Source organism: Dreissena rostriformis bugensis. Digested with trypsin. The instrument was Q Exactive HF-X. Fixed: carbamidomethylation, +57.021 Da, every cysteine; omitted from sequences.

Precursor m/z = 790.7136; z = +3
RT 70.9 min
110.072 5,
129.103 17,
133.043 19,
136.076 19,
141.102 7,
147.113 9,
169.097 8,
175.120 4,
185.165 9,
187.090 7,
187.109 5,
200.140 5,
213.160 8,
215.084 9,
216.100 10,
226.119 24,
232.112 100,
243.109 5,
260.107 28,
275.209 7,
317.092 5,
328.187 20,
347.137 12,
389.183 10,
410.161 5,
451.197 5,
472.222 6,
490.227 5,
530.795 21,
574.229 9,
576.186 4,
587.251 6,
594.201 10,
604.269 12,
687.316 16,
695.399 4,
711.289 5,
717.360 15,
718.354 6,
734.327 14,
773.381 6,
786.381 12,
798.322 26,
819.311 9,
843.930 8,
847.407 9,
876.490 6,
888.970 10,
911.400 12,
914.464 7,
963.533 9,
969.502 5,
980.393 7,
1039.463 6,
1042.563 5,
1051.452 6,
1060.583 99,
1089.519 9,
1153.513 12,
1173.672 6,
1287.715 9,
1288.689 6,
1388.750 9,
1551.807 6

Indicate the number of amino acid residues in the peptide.
It contains 20 residues.

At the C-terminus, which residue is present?
Lysine [K].

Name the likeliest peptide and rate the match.
CVSSCPQYTNIPSTCQIVKK
Posterior probability: 99%

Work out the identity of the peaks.
129.10 (y1-H2O) | 133.04 (a1) | 136.08 (immonium Y) | 147.11 (y1) | 169.10 (int(VS-H2O)) | 185.17 (int(IV-CO)) | 187.11 (int(VS)) | 213.16 (int(IV)) | 216.10 (int(TN)) | 226.12 (int(PQ)) | 232.11 (a2) | 260.11 (b2) | 275.21 (y2) | 347.14 (b3) | 389.18 (int(PQY)) | 490.23 (int(PQYT)) | 530.80 (y9²⁺) | 574.23 (int(PSTCQ)) | 576.19 (b5-H2O) | 594.20 (b5) | 604.27 (int(PQYTN)) | 687.32 (int(PSTCQI)) | 717.36 (int(PQYTNI)) | 819.31 (b7) | 876.49 (y7) | 888.97 (y15²⁺) | 963.53 (y8) | 1042.56 (y9-H2O) | 1060.58 (y9) | 1173.67 (y10) | 1287.72 (y11) | 1388.75 (y12) | 1551.81 (y13)

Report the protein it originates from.
Uncharacterized protein (DPMN_171461, A0A9D4IFL1, Dreissena polymorpha), residues 758 to 777.